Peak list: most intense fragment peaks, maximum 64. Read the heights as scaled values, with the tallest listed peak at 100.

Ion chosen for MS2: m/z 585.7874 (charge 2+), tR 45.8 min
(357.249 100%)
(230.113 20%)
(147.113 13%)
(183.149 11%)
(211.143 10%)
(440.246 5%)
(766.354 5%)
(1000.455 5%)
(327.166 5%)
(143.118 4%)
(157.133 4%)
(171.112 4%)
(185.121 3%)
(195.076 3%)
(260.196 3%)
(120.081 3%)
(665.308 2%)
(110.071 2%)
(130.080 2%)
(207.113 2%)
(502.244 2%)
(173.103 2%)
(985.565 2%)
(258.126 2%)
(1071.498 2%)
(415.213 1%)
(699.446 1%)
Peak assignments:
ion	m/z
y1 +K	147.113
y3 +HM	415.213
y4 +S	502.244
y5 +Y	665.308
y6 +T	766.354
y8 +SF	1000.455
y9 +A	1071.498
b2 +VA	171.112
a2	143.118
H immonium	110.071
F immonium	120.081
Likeliest peptide: VASFTYSHMK (0.99)
PTMs: none
Chemical formula: C53H79N13O15S
Backbone bonds with an ion: 7 of 9
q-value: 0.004
Residues the ladder does not order: S3-F4, H8-M9

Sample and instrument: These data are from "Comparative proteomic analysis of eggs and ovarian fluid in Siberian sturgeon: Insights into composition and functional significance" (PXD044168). The biological material was derived from Acipenser baerii. Comparative proteomic study of eggs and ovarian fluid collected from the same five hormonally stimulated Siberian sturgeon females in the spawning season. The aim was to characterise the protein composition of both materials and identify differentially abundant proteins and their functions. Enzyme: trypsin. Source instrument: Orbitrap Exploris 480.